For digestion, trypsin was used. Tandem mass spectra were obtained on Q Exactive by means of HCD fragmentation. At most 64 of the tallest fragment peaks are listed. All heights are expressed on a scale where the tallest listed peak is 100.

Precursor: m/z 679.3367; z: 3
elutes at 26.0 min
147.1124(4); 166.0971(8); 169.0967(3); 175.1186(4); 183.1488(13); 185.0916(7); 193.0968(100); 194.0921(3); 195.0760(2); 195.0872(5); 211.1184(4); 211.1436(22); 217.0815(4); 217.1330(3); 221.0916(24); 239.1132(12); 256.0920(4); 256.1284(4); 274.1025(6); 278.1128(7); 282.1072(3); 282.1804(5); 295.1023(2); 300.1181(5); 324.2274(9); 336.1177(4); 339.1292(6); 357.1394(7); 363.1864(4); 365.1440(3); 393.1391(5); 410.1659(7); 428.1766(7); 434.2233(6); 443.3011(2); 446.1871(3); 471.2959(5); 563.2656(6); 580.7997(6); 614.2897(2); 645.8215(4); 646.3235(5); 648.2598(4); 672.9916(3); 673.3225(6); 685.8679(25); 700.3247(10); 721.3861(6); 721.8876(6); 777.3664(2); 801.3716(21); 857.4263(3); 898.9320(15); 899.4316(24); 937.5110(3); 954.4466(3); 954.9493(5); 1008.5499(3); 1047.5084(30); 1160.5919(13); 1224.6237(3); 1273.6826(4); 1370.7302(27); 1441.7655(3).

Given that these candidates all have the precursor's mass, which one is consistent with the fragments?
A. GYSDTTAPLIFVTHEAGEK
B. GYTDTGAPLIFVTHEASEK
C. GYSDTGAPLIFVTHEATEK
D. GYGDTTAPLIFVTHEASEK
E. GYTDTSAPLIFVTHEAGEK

Answer: D

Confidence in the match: firm, 99%
Annotated peaks: 147.1124 (y1); 363.1864 (y3); 434.2233 (y4); 563.2656 (y5); 700.3247 (y6); 801.3716 (y7); 1047.5084 (y9); 1160.5919 (y10); 580.7997 (y10(2+)); 1273.6826 (y11); 1370.7302 (y12); 685.8679 (y12(2+)); 1441.7655 (y13); 721.3861 (y13(2+)); 221.0916 (b2); 278.1128 (b3); 393.1391 (b4); 648.2598 (b7-H2O); 193.0968 (a2); 365.1440 (a4); 169.0967 (int AP); 183.1488 (int PL-CO); 211.1184 (int TH-CO); 211.1436 (int PL); 217.0815 (int DT); 239.1132 (int TH); 256.0920 (int GDT-H2O); 274.1025 (int GDT); 282.1804 (int APL); 324.2274 (int PLI); 336.1177 (int YGD); 471.2959 (int PLIF); 721.8876 (y13(2+) 13C)